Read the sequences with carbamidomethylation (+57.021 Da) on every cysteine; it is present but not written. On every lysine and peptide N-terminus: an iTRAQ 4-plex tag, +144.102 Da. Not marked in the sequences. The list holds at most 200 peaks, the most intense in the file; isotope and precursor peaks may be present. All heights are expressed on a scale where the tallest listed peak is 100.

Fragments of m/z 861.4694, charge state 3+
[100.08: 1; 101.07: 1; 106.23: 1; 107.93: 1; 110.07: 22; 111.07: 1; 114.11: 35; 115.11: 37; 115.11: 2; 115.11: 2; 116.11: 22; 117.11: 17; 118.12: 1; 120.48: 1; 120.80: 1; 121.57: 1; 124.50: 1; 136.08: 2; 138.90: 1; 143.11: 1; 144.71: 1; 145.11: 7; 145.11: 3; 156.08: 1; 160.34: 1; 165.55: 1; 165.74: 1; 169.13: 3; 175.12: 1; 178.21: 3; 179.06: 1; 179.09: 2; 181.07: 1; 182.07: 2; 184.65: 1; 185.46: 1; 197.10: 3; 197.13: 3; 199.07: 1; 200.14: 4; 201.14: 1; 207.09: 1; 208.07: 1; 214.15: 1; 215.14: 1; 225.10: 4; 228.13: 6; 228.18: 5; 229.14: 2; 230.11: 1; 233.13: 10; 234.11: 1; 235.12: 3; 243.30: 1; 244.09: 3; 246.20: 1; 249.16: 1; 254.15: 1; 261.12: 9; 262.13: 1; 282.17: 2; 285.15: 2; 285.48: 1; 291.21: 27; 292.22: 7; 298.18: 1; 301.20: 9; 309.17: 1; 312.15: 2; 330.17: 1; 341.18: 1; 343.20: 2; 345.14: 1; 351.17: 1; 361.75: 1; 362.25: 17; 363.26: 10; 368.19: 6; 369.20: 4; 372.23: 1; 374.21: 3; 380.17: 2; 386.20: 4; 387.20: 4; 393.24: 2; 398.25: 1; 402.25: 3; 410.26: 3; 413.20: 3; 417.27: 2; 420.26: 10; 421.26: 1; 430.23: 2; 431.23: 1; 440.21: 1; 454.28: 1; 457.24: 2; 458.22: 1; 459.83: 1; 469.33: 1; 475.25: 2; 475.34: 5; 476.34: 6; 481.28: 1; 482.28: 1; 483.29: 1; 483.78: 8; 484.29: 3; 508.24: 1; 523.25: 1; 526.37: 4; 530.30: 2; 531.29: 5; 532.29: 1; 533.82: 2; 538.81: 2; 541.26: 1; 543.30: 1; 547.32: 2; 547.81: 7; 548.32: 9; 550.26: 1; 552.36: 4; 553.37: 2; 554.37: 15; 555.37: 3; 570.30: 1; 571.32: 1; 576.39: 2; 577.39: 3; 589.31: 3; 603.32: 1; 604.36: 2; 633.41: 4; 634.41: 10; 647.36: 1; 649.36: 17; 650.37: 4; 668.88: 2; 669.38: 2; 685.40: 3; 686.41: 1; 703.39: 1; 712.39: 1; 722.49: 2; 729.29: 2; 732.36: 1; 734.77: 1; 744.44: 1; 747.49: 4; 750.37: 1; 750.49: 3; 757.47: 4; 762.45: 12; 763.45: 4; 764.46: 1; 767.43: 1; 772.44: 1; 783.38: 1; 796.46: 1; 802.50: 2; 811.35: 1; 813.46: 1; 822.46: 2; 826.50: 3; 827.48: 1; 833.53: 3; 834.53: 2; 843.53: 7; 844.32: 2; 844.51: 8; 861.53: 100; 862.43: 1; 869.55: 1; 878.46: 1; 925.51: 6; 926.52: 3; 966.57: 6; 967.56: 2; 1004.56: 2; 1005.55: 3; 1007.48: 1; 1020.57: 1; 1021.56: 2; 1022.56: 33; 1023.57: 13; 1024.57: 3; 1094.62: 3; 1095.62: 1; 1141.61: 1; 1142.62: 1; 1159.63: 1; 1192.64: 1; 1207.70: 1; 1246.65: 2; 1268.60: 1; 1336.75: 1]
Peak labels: y1 (291.21), y2 (420.26), y3 (548.32), y4 (649.36), y5 (762.45), y6 (925.51), y7 (1022.56), y8 (1159.63), y9 (1246.65), b1 (282.17), b2 (554.37), b4 (750.49), b6 (966.57), b6^2 (483.78), b7 (1094.62), b7^2 (547.81), b8 (1207.70), b8^2 (604.36), b9 (1336.75), b9^2 (668.88), b10^2 (712.39), y2-H2O (402.25), y3-H2O (530.30), y3-NH3 (531.29), y5-H2O (744.44), y7-H2O (1004.56), y8-H2O (1141.61), b3-H2O (633.41), b5-H2O (833.53), b5-H2O^2 (417.27), b7-H2O^2 (538.81), b10-H2O^2 (703.39), a2 (526.37), a4 (722.49), internal PV-CO (169.13), internal SH-CO (197.10), internal PV (197.13), internal SH-H2O (207.09), internal LT (215.14), internal SH (225.10), internal TQ (230.11), internal PY-CO (233.13), internal HP (235.12), internal N[Deamidated]Q (244.09), internal PY (261.12), internal PVT (298.18), internal IES-H2O (312.15), internal IES (330.17), internal LTQ (343.20), internal TN[Deamidated]Q (345.14), internal PYL (374.21), internal PVTN[Deamidated] (413.20), internal KPV (469.33), internal PYLT (475.25), internal PVTN[Deamidated]Q (541.26), internal PYLTQ (603.32), internal PYLTQE (732.36), immonium Q (101.07), immonium H (110.07), immonium Y (136.08), tag reporter (114.11), tag reporter (115.11), tag reporter (115.11), tag reporter (115.11), tag reporter (116.11), tag reporter (117.11), immonium H+i (111.07), tag reporter+i (118.12), internal PY+i (262.13), y1+i (292.22), y2+i (421.26), b6^2+i (484.29), y3-NH3+i (532.29), b2+i (555.37), y4+i (650.37), b9^2+i (669.38), y5+i (763.45), y5+2i (764.46), b5-H2O+i (834.53), y6+i (926.52), b6+i (967.56), y7+i (1023.57), y7+2i (1024.57), b7+i (1095.62), y8-H2O+i (1142.62)
Interpretation: HKPVTN[Deamidated]QIESHPYLTQEK
Assignment confidence: 0.99
Mods: deamidation on N6
Molecular formula: C107[13C]9H184N29[15N]3O34
Calculated mass: 2581.3866 Da
Precursor error: -0.1 ppm
Intensity explained: 57%
Bonds covered: 15 of 17
Measured neutral mass: 2581.386 Da
Residues whose order the peaks leave open: P3-V4, T5-N6

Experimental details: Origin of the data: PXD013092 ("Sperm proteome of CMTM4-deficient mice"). Sample from Mus musculus. Recorded for this sample: material: sperm; itraq mix: Cmtm4 knockout and wild type. enzyme=trypsin. Spectrometer: Q Exactive.